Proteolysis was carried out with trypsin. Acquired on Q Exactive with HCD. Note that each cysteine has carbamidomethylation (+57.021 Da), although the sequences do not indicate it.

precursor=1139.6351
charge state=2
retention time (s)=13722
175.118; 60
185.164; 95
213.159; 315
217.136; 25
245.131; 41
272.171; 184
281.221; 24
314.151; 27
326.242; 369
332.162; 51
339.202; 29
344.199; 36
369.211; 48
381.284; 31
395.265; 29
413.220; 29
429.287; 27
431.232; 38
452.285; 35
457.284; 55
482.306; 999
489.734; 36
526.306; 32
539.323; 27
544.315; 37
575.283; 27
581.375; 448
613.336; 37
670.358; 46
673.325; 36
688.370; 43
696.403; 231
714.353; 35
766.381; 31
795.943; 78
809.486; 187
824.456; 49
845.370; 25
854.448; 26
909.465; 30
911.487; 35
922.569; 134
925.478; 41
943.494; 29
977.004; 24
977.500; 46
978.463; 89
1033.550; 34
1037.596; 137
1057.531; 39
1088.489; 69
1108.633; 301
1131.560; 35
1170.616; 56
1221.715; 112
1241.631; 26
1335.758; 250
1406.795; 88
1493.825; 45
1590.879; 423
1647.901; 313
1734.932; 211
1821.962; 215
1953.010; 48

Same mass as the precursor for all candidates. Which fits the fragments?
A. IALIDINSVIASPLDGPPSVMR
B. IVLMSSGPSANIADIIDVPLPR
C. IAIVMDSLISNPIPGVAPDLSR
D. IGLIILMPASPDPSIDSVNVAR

Pick B, IVLMSSGPSANIADIIDVPLPR. Tally of matched b and y ions: 2 for A, 31 for B, 2 for C and 4 for D.

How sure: 0.90
Assignments:
- y(1), 175.12
- a(2), 185.16
- b(2), 213.16
- int. LM-CO, 217.14
- int. LM, 245.13
- y(2), 272.17
- int. LMS-H2O, 314.15
- b(3), 326.24
- int. LMS, 332.16
- int. VLM, 344.20
- a(4), 429.29
- int. VLMS, 431.23
- b(4), 457.28
- y(4), 482.31
- b(5)-H2O, 526.31
- b(5), 544.32
- y(5), 581.38
- b(6)-H2O, 613.34
- b(7)-H2O, 670.36
- b(7), 688.37
- y(6), 696.40
- y(15)++, 795.94
- y(7), 809.49
- y(16)++, 824.46
- b(9)-H2O, 854.45
- y(18)++, 911.49
- y(8), 922.57
- b(10)-H2O, 925.48
- b(10), 943.49
- y(19)++, 977.00
- y(19)++ iso1, 977.50
- y(20)++, 1033.55
- y(9), 1037.60
- b(11), 1057.53
- y(10), 1108.63
- b(12), 1170.62
- y(11), 1221.72
- y(12), 1335.76
- y(13), 1406.80
- y(14), 1493.83
- y(15), 1590.88
- y(16), 1647.90
- y(17), 1734.93
- y(18), 1821.96
- y(19), 1953.01